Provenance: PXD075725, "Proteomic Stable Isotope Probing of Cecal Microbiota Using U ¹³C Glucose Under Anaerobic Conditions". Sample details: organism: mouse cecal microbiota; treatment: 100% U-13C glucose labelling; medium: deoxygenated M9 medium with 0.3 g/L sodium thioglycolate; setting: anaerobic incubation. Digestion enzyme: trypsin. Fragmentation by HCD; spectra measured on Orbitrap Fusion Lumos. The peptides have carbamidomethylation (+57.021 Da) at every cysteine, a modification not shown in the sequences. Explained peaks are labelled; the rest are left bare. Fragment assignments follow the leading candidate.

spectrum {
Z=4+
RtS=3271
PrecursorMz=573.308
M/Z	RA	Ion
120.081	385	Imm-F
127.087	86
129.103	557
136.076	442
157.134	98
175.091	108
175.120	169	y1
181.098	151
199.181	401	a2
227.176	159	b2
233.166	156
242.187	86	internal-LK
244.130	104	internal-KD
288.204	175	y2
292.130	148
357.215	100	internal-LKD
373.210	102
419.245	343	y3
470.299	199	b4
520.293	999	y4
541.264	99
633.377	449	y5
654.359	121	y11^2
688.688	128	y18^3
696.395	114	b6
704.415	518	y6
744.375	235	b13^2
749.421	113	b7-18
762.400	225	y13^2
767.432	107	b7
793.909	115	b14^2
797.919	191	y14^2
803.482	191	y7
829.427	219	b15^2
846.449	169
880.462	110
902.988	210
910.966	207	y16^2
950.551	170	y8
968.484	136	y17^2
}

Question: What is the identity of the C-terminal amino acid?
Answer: R, arginine.

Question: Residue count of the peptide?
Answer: Length: 20 residues.

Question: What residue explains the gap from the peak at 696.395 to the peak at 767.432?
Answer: The gap is 71.037, which matches alanine (A), residue mass 71.037.

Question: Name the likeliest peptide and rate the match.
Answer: ILKDPEASENDKFVALTMLR
Probability: 99%